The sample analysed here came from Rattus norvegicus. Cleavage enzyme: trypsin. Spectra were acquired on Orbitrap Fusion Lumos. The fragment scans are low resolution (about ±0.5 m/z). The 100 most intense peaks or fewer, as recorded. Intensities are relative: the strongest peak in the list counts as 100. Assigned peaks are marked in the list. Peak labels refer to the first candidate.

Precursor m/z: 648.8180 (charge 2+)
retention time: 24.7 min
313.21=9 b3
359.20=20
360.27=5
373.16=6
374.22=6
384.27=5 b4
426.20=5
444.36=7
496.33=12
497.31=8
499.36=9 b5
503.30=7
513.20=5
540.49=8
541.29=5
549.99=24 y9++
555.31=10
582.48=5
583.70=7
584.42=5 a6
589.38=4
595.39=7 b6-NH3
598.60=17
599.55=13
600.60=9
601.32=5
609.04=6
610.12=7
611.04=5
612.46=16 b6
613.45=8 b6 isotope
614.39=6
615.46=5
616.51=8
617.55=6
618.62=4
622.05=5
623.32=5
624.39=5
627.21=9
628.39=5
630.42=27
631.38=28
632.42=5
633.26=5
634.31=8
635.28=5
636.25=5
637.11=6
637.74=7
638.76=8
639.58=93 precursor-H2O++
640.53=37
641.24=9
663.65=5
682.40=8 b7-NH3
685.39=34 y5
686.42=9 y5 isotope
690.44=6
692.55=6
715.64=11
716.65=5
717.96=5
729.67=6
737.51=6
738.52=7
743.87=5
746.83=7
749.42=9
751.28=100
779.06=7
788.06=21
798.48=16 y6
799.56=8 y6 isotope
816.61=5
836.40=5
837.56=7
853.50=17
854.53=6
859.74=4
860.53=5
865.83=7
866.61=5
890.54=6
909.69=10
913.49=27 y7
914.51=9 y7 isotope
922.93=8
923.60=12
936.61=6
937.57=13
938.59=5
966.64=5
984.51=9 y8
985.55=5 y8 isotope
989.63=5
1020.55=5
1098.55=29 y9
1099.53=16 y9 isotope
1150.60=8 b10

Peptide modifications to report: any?
Yes: carbamidomethylation on C8.

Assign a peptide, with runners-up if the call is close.
VVNADISC[+57.0215]QYK [99%]

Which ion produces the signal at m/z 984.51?
m/z 984.51 = y8; the last 8 residues (ADISCQYK), charge 1+.

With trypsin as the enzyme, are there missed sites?
There are none.